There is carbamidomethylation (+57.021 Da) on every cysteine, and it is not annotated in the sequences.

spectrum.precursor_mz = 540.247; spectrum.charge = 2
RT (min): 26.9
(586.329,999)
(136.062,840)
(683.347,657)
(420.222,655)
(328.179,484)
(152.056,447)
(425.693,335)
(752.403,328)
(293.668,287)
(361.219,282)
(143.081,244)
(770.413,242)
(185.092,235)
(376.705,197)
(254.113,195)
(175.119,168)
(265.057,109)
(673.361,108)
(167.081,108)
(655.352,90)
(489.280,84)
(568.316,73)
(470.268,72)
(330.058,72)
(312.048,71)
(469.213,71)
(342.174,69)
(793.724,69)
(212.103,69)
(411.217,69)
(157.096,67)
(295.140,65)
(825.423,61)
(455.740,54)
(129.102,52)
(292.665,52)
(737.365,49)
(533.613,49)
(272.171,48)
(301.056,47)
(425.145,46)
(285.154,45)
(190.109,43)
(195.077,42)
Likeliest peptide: AASPS[+79.9663]PQSVR
Probability: 0.75
Other possibilities: AAS[+79.9663]PSPQSVR - 0.20
The fragments leave the site open.
Source protein: Serine/arginine repetitive matrix protein 1 (SRRM1, Q8IYB3)
Protein's organism: Homo sapiens
Neutral mass: 1078.479 Da
Peak identities (best match): y1 (175.119), y3 (361.219), y4 (489.280), y5 (586.329), y5^2 (293.668), y7^2 (425.693), y8^2 (469.213), b2 (143.081), y5-H2O (568.316), y5-NH3^2 (285.154), y6-H3PO4 (655.352), y6-H3PO4^2 (328.179), y7-H3PO4 (752.403), y7-H3PO4^2 (376.705), y8-H3PO4^2 (420.222), y9-H3PO4^2 (455.740), b3-H2O (212.103), int. SP-CO (157.096), int. SP-H2O (167.081), int. SP (185.092), int. PS[+79.9663] (265.057)

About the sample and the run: The sample originates from Homo sapiens. Sample details: material: cancer cell line. Protein cleavage by trypsin. Peptides were fragmented with HCD and the spectra were recorded on Q Exactive Plus.